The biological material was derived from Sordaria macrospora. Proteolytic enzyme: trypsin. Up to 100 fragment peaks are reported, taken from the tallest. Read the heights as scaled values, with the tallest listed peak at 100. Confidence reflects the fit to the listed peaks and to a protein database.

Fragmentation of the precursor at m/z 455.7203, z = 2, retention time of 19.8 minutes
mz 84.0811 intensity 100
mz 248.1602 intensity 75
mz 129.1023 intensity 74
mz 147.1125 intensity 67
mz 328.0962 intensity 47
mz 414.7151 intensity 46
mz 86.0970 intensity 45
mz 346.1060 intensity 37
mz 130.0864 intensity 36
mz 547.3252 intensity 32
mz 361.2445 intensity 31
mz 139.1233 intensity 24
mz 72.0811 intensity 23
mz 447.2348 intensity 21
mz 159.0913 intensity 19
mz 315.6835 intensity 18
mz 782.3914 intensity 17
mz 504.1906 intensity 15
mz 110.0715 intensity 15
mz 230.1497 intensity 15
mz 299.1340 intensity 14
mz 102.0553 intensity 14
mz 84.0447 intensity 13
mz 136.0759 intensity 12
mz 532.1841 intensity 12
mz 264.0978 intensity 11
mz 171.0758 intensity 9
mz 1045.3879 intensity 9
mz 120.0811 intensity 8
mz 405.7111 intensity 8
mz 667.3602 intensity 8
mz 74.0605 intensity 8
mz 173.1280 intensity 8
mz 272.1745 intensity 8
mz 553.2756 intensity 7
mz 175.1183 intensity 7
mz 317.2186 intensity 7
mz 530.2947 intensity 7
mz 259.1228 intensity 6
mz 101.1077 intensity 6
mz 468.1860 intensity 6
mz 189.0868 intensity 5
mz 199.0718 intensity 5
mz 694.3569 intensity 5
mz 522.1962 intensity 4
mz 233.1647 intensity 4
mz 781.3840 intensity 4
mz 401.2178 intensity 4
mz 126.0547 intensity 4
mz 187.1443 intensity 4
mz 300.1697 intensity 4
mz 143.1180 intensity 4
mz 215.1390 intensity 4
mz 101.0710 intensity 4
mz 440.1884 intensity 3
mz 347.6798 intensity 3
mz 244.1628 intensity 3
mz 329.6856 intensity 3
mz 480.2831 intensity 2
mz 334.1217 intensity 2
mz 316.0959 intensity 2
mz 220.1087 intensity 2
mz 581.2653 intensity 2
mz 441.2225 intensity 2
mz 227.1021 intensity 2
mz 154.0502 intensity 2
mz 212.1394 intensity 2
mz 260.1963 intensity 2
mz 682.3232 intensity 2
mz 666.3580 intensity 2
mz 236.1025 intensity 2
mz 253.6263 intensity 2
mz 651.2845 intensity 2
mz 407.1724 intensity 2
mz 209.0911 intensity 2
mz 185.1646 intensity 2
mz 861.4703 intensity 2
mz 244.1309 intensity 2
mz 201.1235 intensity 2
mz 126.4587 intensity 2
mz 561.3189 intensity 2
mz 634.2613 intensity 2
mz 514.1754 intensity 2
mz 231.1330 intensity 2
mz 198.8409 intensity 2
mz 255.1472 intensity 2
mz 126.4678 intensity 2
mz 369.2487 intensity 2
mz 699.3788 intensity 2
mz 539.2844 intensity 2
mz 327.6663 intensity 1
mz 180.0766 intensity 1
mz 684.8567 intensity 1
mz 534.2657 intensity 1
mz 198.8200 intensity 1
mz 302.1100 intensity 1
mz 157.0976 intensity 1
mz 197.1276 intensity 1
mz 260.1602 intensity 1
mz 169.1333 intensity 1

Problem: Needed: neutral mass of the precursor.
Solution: First m/z − 1.00728, then × 2: 909.426 Da.

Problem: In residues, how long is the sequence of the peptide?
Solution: A total of 7 residues.

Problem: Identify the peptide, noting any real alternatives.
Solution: ESM[+15.9949]WITK (0.99)

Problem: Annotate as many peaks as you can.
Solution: 74.0605 [imm. T]; 84.0447 [imm. E-H2O]; 84.0811 [imm. K-NH3]; 86.0970 [imm. L/I]; 101.1077 [imm. K]; 102.0553 [a_1]; 129.1023 [y_1-H2O]; 130.0864 [y_1-NH3]; 147.1125 [y_1]; 159.0913 [imm. W]; 189.0868 [a_2]; 199.0718 [b_2-H2O]; 230.1497 [y_2-H2O]; 231.1330 [y_2-NH3]; 248.1602 [y_2]; 315.6835 [y_5-CH4SO^2]; 346.1060 [b_3-H2O]; 347.6798 [y_5^2]; 361.2445 [y_3]; 401.2178 [int WIT]; 530.2947 [y_4-NH3]; 532.1841 [b_4-H2O]; 547.3252 [y_4]; 694.3569 [y_5]; 781.3840 [y_6]

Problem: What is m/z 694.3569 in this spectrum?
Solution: Assignment for m/z 694.3569: y_5, i.e. the last 5 residues (MWITK), charge 1+.

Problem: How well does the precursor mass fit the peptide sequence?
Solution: From the calculated m/z, 455.7206, an error of -0.6 ppm follows.

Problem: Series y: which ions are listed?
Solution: y1, y2, y3, y4, y5 and y6.